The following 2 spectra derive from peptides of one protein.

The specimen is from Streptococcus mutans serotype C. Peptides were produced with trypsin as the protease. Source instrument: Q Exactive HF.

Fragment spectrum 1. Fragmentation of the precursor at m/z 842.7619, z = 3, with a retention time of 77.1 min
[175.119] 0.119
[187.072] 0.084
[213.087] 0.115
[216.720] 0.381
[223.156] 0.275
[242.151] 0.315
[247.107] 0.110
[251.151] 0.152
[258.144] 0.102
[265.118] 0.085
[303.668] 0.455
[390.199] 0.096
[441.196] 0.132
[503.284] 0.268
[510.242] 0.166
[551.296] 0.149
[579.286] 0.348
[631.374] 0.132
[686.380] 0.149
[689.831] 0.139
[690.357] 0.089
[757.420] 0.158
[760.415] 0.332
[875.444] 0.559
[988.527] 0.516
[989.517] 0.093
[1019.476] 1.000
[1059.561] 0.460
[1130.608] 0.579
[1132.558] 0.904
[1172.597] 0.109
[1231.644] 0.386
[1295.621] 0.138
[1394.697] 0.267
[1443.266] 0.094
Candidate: LQEAHPDIDIYTAALDEKLNEK
Estimated probability: 0.99
Peak labels: 1019.48 [b9], 1132.56 [b10], 1130.61 [y10], 875.44 [y7], 988.53 [y8], 1059.56 [y9], 1231.64 [y11], 579.29 [b5], 760.42 [y6], 242.15 [b2], 503.28 [y4], 1394.70 [y12], 510.24 [b9²⁺], 689.83 [b12-H2O²⁺], 1295.62 [b11], 441.20 [PDID internal], 631.37 [y5], 213.09 [PD internal], 247.11 [YT-H2O internal], 258.14 [y2-H2O], 390.20 [y3], 265.12 [YT internal]

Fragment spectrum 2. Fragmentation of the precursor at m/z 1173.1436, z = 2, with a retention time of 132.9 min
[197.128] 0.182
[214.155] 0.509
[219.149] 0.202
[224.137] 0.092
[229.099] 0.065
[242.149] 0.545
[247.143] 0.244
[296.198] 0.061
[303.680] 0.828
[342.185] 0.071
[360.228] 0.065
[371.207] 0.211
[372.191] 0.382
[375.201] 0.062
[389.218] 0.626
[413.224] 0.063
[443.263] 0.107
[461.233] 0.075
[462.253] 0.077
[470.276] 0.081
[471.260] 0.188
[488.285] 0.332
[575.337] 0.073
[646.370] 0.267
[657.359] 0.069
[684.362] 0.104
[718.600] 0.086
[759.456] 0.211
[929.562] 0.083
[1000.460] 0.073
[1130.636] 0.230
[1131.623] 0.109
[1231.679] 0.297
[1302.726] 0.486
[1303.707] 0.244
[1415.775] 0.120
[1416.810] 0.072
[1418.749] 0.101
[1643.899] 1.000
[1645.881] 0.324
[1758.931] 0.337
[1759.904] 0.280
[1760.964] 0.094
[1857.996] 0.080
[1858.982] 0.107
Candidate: QIFVVDPMLATGGSAVLAIDSLK
Estimated probability: 0.99
Peak labels: 1643.90 [y17], 389.22 [b3], 242.15 [b2], 214.16 [a2], 1302.73 [y14], 372.19 [b3-NH3], 1758.93 [y18], 488.29 [b4], 1231.68 [y13], 646.37 [y6], 247.14 [FV internal], 1130.64 [y12], 371.21 [b3-H2O], 759.46 [y7], 219.15 [FV-CO internal], 471.26 [b4-NH3], 684.36 [b6-H2O], 224.14 [b2-H2O], 929.56 [y9], 470.28 [b4-H2O], 1858.00 [y19], 462.25 [y4], 575.34 [y5], 342.19 [PML internal], 360.23 [IFV internal], 229.10 [PM internal]

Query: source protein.
Uracil phosphoribosyltransferase (upp, Q8DST6).

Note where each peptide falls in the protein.
QIFVVDPMLATGGSAVLAIDSLK (126-148), LQEAHPDIDIYTAALDEKLNEK (170-191).

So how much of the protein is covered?
Together they cover 45 out of 209 residues (22%).